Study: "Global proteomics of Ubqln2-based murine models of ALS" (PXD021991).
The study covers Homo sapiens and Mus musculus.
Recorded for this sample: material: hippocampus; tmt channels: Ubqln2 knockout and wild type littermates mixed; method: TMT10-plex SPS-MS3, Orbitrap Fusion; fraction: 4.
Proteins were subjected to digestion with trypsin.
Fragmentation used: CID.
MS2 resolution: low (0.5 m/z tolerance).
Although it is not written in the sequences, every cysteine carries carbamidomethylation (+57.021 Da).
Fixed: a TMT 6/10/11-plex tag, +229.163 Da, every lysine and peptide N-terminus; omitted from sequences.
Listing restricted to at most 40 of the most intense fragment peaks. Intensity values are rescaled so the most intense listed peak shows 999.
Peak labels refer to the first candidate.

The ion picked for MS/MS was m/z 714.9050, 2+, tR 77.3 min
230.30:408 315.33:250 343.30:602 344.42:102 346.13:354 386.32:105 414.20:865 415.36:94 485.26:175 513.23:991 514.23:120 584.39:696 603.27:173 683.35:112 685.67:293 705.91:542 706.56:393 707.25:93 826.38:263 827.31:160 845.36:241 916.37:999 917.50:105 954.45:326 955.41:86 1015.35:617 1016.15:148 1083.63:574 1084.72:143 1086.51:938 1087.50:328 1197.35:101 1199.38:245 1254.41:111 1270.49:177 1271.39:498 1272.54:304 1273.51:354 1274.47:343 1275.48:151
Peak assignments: y3 +NGR = 346.13, y5 +QE = 603.27, y7 +EL = 845.36, y8 +A = 916.37, y9 +V = 1015.35, y10 +A = 1086.51, b1 +L = 343.30, b2 +A = 414.20, b3 +V = 513.23, b4 +A = 584.39, b6 +EL = 826.38, b7 +Q = 954.45, b8 +E = 1083.63, b10 +NG = 1254.41, a1 = 315.33, a2 = 386.32, a3 = 485.26, p-H2O++ = 705.91, b2 M+1 = 415.36, b3 M+1 = 514.23, b6 M+1 = 827.31, y8 M+1 = 917.50, b7 M+1 = 955.41, y9 M+1 = 1016.15, b8 M+1 = 1084.72, y10 M+1 = 1087.50
Peptide candidates:
#1 LAVAELQENGR: 99%
Mods: only the fixed ones
Monoisotopic mass: 1427.7935 Da
Error: +1.3 ppm
Bonds covered: 8 of 10
Stretches of unproven order: E5-L6, N9-G10